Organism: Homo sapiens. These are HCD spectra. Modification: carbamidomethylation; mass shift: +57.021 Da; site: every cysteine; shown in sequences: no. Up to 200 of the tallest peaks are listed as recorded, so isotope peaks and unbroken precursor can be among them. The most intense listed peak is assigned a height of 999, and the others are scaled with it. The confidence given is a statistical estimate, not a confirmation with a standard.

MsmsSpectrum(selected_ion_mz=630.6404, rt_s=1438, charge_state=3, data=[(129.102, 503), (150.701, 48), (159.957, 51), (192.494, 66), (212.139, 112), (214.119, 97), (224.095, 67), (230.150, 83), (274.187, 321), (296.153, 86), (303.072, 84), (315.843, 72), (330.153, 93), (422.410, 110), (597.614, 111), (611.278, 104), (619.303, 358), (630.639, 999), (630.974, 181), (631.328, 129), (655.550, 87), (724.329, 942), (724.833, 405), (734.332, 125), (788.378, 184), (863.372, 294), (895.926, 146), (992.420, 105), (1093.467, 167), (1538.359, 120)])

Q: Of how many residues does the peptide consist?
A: 16 amino acid residues.

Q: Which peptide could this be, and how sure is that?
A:
- VNTKPEKTEEDSEEVR	almost certain

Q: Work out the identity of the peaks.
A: 630.639 prec^3, 724.329 y12^2, 724.833 y12^2 M+1, 619.303 y5, 274.187 y2, 863.372 y7, 788.378 y13^2, 630.974 prec^3 M+1, 1093.467 y9, 895.926 y15^2, 734.332 y6, 212.139 int(TK-H2O), 597.614 y15^3, 992.420 y8, 611.278 y10^2, 214.119 b2, 230.150 int(TK)